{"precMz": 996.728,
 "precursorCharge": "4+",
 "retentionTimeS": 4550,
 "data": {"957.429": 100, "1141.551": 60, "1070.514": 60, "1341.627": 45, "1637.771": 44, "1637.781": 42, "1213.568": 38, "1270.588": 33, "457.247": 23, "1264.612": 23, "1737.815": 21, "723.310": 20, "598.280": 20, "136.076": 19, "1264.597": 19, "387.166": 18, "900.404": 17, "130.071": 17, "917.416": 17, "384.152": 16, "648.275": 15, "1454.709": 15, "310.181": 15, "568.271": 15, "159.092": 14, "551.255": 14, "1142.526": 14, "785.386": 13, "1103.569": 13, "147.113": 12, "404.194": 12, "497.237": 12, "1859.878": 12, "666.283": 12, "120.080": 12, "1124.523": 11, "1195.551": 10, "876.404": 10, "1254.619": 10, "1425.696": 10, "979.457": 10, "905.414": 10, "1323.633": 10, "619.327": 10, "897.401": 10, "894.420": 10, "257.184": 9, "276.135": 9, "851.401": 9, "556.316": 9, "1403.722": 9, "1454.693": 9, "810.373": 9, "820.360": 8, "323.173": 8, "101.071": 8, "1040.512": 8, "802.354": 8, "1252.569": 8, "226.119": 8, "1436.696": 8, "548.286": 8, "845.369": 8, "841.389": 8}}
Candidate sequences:
1) QFQFDGPPPQAGAIYANGWSITPDGNLAIGDNDVFYK - 99%
Elemental formula: C183H259N45O56; Calculated mass: 3982.8802 Da; Matched intensity: 75%; Order not fixed by the main ion series: Q1-F2, P9-Q10, Y15-G18, W19-T22, P23-D24, G25-N26, N32-D33
Annotation:
147.11  y1
310.18  y2
457.25  y3
556.32  y4
785.39  y6
900.40  y7
957.43  y8
1070.51  y9
1141.55  y10
1254.62  y11
1425.70  y13
1637.78  y15
276.14  b2
404.19  b3
551.26  b4
666.28  b5
723.31  b6
820.36  b7
917.42  b8
1142.53  b10
1213.57  b11
1270.59  b12
1341.63  b13
1454.71  b14
1859.88  b18
810.37  y15-H2O^2
387.17  b3-NH3
648.28  b5-H2O
802.35  b7-H2O
1124.52  b10-H2O
1195.55  b11-H2O
1252.57  b12-H2O
1323.63  b13-H2O
1436.70  b14-H2O
101.07  a1
226.12  int(PQ)
323.17  int(PPQ)
384.15  int(PDGN)
497.24  int(PDGNL)
548.29  int(PPPQAG)
568.27  int(PDGNLA)
120.08  F immonium
136.08  Y immonium
159.09  W immonium

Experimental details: The peptides result from digestion with trypsin.